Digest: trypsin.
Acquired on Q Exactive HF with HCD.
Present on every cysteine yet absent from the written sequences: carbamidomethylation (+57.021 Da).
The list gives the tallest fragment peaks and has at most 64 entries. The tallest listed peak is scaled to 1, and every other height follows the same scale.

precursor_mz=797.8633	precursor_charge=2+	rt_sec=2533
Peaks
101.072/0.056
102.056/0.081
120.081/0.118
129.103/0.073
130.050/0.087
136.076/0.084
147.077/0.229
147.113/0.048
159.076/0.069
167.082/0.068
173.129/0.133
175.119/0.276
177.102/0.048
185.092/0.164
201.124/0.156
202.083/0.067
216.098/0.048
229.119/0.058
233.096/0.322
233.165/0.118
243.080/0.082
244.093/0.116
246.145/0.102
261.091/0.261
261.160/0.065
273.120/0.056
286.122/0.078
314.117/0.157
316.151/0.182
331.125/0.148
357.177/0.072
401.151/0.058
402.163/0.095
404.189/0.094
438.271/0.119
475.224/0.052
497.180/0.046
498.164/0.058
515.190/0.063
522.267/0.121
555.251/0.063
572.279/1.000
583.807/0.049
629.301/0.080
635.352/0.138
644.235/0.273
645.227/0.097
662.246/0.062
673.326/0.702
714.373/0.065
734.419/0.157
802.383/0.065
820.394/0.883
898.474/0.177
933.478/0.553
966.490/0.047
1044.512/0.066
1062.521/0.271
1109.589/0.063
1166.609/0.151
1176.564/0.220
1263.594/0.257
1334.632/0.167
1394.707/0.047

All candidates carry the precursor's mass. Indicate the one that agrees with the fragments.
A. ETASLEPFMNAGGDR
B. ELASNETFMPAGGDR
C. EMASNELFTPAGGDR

It is C, EMASNELFTPAGGDR. b and y ions matched in the spectrum: 3 for A, 4 for B and 13 for C.

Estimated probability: 99%
Peak labels: 102.06 = a1+; 120.08 = imm F; 159.08 = internal AS; 175.12 = y1+; 202.08 = internal SN; 216.10 = internal NE-CO; 233.10 = a2+; 233.17 = internal LF-CO; 243.08 = b2-H2O+; 244.09 = internal NE; 261.09 = b2+; 261.16 = internal LF; 273.12 = y2-NH3+; 314.12 = b3-H2O+; 331.13 = internal SNE; 357.18 = internal NEL; 401.15 = b4-H2O+; 402.16 = internal ASNE; 404.19 = y4+; 475.22 = y5+; 515.19 = b5-H2O+; 555.25 = y6-NH3+; 572.28 = y6+; 644.24 = b6-H2O+; 662.25 = b6+; 673.33 = y7+; 802.38 = y8-H2O+; 820.39 = y8+; 933.48 = y9+; 1044.51 = y10-H2O+; 1062.52 = y10+; 1176.56 = y11+; 1263.59 = y12+; 1334.63 = y13+